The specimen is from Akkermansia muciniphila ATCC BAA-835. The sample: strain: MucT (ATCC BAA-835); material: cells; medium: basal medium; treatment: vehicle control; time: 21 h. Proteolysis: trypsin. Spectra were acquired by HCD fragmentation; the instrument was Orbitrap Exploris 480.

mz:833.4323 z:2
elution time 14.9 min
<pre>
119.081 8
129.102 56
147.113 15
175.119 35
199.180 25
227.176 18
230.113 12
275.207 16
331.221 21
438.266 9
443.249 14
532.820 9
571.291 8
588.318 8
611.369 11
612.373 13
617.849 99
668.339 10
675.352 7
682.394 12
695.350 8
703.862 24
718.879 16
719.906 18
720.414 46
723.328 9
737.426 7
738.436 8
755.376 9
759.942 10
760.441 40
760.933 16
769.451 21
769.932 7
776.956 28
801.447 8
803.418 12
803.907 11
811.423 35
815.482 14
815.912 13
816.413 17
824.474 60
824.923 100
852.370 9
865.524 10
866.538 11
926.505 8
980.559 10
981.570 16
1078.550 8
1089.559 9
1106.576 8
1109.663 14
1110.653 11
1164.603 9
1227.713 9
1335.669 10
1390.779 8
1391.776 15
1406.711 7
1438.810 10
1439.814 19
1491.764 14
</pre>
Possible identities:
1) TQSDKYELIAGERR, near certain
Monoisotopic mass: 1664.8482 Da
Intensity explained: 32%
Precursor neutral mass: 1664.850 Da
Order taken from the database: T1-Q2, A10-E12
Labelled peaks:
y1	175.119
b2	230.113
y2	331.221
y5-NH3	571.291
y5	588.318
y10++	617.849
y11++	675.352
y12++	718.879
b6	723.328
precursor-NH3++	824.923
b7	852.370
y8-NH3	926.505
b9	1078.550
y9-NH3	1089.559
y9	1106.576
b13	1491.764